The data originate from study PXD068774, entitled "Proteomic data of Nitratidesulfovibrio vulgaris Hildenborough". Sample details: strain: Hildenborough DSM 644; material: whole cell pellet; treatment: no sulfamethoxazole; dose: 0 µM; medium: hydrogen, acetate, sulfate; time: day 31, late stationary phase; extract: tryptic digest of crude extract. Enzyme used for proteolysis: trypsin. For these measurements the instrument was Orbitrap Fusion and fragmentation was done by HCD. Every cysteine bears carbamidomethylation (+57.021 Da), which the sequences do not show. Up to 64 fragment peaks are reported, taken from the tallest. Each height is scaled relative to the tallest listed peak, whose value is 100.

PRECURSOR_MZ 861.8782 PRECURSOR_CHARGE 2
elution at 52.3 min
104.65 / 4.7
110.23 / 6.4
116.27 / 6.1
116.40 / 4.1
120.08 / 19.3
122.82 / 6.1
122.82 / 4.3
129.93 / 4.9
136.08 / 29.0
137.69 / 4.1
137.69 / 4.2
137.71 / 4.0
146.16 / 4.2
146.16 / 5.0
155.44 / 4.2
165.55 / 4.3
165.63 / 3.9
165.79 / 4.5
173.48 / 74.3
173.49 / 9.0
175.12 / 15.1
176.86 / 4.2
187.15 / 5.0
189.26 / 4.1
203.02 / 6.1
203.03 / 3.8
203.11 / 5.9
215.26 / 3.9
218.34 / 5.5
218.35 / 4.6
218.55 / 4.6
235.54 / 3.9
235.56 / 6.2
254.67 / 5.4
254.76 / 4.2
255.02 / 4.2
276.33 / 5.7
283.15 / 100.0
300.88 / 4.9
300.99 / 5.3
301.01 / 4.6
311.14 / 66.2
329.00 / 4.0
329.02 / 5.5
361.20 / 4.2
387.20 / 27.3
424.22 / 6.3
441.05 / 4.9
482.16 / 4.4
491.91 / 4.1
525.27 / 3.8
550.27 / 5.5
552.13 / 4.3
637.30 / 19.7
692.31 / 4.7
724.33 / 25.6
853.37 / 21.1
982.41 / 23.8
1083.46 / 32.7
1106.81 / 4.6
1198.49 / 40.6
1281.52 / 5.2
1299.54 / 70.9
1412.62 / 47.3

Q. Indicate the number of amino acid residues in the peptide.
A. A total of 14 residues.

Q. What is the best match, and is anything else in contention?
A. FYLTDTEESSYPDR
Confidence in the match: near certain

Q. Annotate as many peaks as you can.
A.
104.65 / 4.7 unassigned
110.23 / 6.4 unassigned
116.27 / 6.1 unassigned
116.40 / 4.1 unassigned
120.08 / 19.3 imm. F
122.82 / 6.1 unassigned
122.82 / 4.3 unassigned
129.93 / 4.9 unassigned
136.08 / 29.0 imm. Y
137.69 / 4.1 unassigned
137.69 / 4.2 unassigned
137.71 / 4.0 unassigned
146.16 / 4.2 unassigned
146.16 / 5.0 unassigned
155.44 / 4.2 unassigned
165.55 / 4.3 unassigned
165.63 / 3.9 unassigned
165.79 / 4.5 unassigned
173.48 / 74.3 unassigned
173.49 / 9.0 unassigned
175.12 / 15.1 y1
176.86 / 4.2 unassigned
187.15 / 5.0 unassigned
189.26 / 4.1 unassigned
203.02 / 6.1 unassigned
203.03 / 3.8 unassigned
203.11 / 5.9 unassigned
215.26 / 3.9 unassigned
218.34 / 5.5 unassigned
218.35 / 4.6 unassigned
218.55 / 4.6 unassigned
235.54 / 3.9 unassigned
235.56 / 6.2 unassigned
254.67 / 5.4 unassigned
254.76 / 4.2 unassigned
255.02 / 4.2 unassigned
276.33 / 5.7 unassigned
283.15 / 100.0 a2
300.88 / 4.9 unassigned
300.99 / 5.3 unassigned
301.01 / 4.6 unassigned
311.14 / 66.2 b2
329.00 / 4.0 unassigned
329.02 / 5.5 unassigned
361.20 / 4.2 unassigned
387.20 / 27.3 y3
424.22 / 6.3 b3
441.05 / 4.9 unassigned
482.16 / 4.4 unassigned
491.91 / 4.1 unassigned
525.27 / 3.8 b4
550.27 / 5.5 y4
552.13 / 4.3 unassigned
637.30 / 19.7 y5
692.31 / 4.7 unassigned
724.33 / 25.6 y6
853.37 / 21.1 y7
982.41 / 23.8 y8
1083.46 / 32.7 y9
1106.81 / 4.6 unassigned
1198.49 / 40.6 y10
1281.52 / 5.2 y11-H2O
1299.54 / 70.9 y11
1412.62 / 47.3 y12

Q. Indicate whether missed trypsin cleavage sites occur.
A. Missed cleavages: none.

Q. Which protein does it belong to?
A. HD domain protein (DVU_2903, Q727F2), residues 81 to 94.

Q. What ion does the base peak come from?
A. m/z 283.15, ion a2, the first 2 residues (FY), charge 1+, minus CO.

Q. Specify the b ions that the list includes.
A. b2, b3 and b4.